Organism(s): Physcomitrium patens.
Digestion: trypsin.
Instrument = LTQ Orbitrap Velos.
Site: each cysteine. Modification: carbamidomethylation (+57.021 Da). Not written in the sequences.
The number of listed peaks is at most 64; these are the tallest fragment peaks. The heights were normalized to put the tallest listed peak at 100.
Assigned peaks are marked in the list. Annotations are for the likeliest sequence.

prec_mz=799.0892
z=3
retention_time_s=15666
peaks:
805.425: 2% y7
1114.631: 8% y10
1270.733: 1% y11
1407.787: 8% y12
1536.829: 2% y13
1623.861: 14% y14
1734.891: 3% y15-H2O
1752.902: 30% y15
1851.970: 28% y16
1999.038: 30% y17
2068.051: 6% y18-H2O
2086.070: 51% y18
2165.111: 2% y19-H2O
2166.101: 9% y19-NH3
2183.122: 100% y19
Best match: (+42.01)-GIPSFVESEHRPLVFALNGQR
Certainty: very strong
Mods: acetylation on the N-terminus
Formula: C108H167N31O31
Calculated mass: 2394.2444 Da
Precursor error: +0.6 ppm
Explained intensity: 100%
Bonds covered: 11 of 20
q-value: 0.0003
Order taken from the database: G1-I2, P12-V14, F15-R21